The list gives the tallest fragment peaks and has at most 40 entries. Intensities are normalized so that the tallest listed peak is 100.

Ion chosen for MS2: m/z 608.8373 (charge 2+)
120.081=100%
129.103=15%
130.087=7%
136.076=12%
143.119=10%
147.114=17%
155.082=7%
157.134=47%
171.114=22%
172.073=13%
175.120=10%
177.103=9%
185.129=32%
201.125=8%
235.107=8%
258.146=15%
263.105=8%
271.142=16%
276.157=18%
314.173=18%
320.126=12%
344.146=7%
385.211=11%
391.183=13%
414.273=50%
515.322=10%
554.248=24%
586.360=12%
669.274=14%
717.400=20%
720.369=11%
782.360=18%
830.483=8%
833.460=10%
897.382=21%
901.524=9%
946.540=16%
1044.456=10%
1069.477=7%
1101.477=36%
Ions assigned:
imm(F): 120.081
b_2: 172.073
y_1: 175.120
b_3: 271.142
y_6: 720.369
y_7: 833.460
y_8: 946.540
Hits:
* NGVLLEAFPTR - 0.99
Modified residues: none
Elemental formula: C55H89N15O16
Error: -0.9 ppm
Matched intensity: 25%
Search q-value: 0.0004
Residues the ladder does not order: N1-G2, E6-T10
Likely co-fragmented peptide: ALEALMATPGLK (2+), giving y_1 147.114, b_2 185.129, b_3 314.173, b_4 385.211, y_4 414.273, y_5 515.322, y_6 586.360, y_7 717.400, y_8 830.483, y_9 901.524

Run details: The proteins were cleaved with trypsin. Acquired with HCD fragmentation.